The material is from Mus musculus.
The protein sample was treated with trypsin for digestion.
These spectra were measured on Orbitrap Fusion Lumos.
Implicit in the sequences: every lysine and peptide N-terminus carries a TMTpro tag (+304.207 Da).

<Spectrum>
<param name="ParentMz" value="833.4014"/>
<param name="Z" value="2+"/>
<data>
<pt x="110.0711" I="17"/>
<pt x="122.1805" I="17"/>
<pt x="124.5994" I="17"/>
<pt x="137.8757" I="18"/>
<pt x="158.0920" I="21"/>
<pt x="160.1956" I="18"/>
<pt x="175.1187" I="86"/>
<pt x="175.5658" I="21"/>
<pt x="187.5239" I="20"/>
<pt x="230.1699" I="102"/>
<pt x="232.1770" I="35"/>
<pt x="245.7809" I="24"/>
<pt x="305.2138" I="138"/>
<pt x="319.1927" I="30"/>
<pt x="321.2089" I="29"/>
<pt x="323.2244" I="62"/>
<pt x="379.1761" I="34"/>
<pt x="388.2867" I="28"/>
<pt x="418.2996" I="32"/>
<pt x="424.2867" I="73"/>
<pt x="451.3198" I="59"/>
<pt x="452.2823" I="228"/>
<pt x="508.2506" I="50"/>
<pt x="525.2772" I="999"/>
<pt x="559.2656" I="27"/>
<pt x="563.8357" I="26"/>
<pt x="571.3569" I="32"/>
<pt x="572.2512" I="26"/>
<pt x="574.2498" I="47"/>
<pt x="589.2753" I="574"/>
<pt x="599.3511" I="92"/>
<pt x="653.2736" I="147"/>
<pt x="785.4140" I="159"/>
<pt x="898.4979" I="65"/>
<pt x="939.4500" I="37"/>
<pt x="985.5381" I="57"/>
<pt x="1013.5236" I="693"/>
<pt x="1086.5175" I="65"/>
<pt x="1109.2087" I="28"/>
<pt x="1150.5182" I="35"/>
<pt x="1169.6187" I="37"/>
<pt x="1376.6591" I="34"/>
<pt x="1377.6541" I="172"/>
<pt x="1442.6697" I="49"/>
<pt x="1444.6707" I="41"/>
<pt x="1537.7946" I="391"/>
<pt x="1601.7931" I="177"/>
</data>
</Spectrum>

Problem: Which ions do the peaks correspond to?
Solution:
- y1 +R, 175.1187
- y5, 653.2736
- b1 +F, 452.2823
- b2 +F, 599.3511
- b4 +GE, 785.4140
- b5 +I, 898.4979
- b6 +D, 1013.5236
- y1-NH3, 158.0920
- y5-CH4SO, 589.2753
- y10-CH4SO, 1150.5182
- a1, 424.2867
- a2, 571.3569
- whole tag, 305.2138

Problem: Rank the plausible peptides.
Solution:
1) FFGEIDPSM(ox)M(ox)R - 0.99

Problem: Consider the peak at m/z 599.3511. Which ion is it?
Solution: Peak at m/z 599.3511, assigned b2: the first 2 residues (FF), charge 1+.